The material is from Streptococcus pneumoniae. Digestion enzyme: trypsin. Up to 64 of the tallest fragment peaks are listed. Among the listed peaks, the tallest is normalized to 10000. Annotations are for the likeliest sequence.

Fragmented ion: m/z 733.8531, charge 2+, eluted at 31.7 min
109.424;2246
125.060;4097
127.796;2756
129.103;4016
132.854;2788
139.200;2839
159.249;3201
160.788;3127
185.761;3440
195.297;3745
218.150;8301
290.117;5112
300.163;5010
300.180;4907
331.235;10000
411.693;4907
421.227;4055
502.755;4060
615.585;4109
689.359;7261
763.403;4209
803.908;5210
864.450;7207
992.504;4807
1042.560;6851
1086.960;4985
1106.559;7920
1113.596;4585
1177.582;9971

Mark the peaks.
129.103 -> y1-H2O | 218.150 -> y2 | 290.117 -> b3 | 331.235 -> y3 | 763.403 -> y7 | 864.450 -> y8 | 992.504 -> y9 | 1042.560 -> y10-CH4SO | 1106.559 -> y10 | 1113.596 -> y11-CH4SO | 1177.582 -> y11

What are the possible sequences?
AAM(ox)ANQTEM(ox)GVLAK
Conf.: almost certain, 99%

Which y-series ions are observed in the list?
y2, y3, y7, y8, y9, y10 and y11.

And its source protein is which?
Adenylate kinase (adk, Q97SU1), residues 37 to 50.

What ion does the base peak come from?
The peak at m/z 331.235 is assigned to y3, which represents the last 3 residues (LAK), charge 1+.